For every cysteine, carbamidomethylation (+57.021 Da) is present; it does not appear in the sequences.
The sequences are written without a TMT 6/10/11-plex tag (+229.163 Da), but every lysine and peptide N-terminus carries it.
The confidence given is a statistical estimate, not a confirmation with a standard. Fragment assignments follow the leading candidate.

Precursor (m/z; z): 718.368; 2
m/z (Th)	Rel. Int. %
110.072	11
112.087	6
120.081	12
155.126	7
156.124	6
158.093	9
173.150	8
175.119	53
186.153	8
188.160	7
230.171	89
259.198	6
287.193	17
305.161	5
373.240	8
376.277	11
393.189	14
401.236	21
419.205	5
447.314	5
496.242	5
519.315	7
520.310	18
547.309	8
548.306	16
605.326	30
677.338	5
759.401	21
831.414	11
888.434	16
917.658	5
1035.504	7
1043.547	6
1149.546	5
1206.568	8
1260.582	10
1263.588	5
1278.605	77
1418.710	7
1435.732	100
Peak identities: 175.12 y(1) +R; 677.34 y(6); 831.41 y(8) +PG; 888.43 y(9) +G; 1035.50 y(10) +F; 1149.55 y(11) +N; 287.19 b(1) +G; 401.24 b(2) +N; 548.31 b(3) +F; 605.33 b(4) +G; 759.40 b(6) +PG; 158.09 y(1)-NH3; 305.16 y(2)-NH3; 419.21 y(3)-NH3; 259.20 a(1); 373.24 a(2); 520.31 a(3); 1435.73 parent; 112.09 imm. R-NH3; 120.08 imm. F; 230.17 cleaved tag
Suggested sequence: GNFGPGPGSNFR - very high, 99%
Mods: only the fixed ones | Elemental formula: C61[13C]4H95N18[15N]O18 | Calculated mass: 1434.7207 Da | Cleavages seen: 6 of 11 | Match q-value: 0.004 | Neutral mass: 1434.721 Da | Cleavage: one end was not made by the enzyme | Order not fixed by the main ion series: P5-G6, P7-F11

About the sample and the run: Sample organism: Homo sapiens. Sample conditions: strain: iPSC line with NKX2-1 GFP and SFTPC tdTomato reporters; material: iPSC-derived alveolar epithelial type 2 cells; genotype: doxycycline-inducible KRAS G12D in AAVS1; extract: whole proteome; tmt mix: doxycycline vs vehicle. Digestion protease: trypsin. Spectra were acquired on Q Exactive HF-X. Fragments with a clear isotope pattern were recalculated as singly charged ions.